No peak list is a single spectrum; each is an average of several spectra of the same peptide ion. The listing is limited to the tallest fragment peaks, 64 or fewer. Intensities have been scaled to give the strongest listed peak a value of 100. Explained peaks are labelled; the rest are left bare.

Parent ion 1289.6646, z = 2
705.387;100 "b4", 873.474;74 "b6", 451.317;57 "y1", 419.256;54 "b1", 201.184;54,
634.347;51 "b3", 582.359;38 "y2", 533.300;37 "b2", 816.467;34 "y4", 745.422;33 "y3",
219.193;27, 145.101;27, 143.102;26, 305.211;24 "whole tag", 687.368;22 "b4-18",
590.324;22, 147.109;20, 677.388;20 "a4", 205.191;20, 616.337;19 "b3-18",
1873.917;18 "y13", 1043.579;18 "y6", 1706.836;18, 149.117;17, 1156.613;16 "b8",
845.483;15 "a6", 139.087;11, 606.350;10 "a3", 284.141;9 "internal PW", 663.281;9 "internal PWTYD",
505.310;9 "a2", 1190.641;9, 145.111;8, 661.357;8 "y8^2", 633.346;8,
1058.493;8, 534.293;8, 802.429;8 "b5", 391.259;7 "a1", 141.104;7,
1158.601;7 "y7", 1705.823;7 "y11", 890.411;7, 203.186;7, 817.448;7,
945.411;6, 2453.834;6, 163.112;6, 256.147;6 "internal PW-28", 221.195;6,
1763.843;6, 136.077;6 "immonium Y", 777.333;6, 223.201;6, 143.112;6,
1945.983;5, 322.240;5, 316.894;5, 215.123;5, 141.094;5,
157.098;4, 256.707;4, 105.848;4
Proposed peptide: [iTRAQ8plex]-NNTAPAPWTYDNIAYMK[iTRAQ8plex]
Match confidence: almost certain
Alternative assignments: none in contention
Modifications: an iTRAQ 8-plex tag on the N-terminus and an iTRAQ 8-plex tag on K17 | Elemental formula: C103[13C]14H176N28[15N]2O33S | Calculated mass: 2577.3147 Da | Intensity explained: 65% | Bond coverage: 14 of 16 | Protein match: Leucine--tRNA ligase (leuS, P07813) | Position in protein: 93-109 | Stretches of unproven order: P7-W8, N12-I13

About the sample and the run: Species of origin: Escherichia coli. Note that fragmentation was by HCD.